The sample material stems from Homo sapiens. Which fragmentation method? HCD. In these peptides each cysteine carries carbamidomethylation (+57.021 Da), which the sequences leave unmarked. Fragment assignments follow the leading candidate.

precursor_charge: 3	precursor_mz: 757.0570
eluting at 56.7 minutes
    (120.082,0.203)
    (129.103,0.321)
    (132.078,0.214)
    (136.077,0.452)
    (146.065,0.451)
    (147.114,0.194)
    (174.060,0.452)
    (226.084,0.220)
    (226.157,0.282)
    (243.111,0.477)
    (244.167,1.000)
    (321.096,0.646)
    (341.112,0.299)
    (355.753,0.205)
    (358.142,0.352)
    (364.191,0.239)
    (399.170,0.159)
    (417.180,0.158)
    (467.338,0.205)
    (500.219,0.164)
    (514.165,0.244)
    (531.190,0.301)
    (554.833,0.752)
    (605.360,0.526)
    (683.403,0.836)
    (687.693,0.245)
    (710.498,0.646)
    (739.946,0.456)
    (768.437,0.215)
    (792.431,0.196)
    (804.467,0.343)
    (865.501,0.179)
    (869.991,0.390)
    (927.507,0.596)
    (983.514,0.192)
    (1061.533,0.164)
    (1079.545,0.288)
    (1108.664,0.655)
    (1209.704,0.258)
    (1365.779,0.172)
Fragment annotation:
129.103 → y1-H2O
146.065 → a1
147.114 → y1
174.060 → b1
226.157 → y2-H2O
243.111 → internal NQ
244.167 → y2
355.753 → y6++
399.170 → internal PWD
467.338 → y4-H2O
500.219 → internal TPWD
514.165 → b4-NH3
531.190 → b4
554.833 → y9++
605.360 → y10++
683.403 → y12++
710.498 → y6
739.946 → y13++
804.467 → y14++
869.991 → y15++
927.507 → y16++
1108.664 → y9
1209.704 → y10
Interpretation: (+42.01)-MNQDMEIGVTPWDPKKIPK
Posterior probability: 0.99
Mods: acetylation on the N-terminus
Chemical formula: C101H161N25O30S2
Precursor error: +9.2 ppm
Share of listed intensity explained: 69%
Backbone bonds with an ion: 11 of 18
Source protein: G protein-activated inward rectifier potassium channel 4 (KCNJ5, P48544)
Order taken from the database: N2-Q3, G8-V9, P11-D13, P14-I17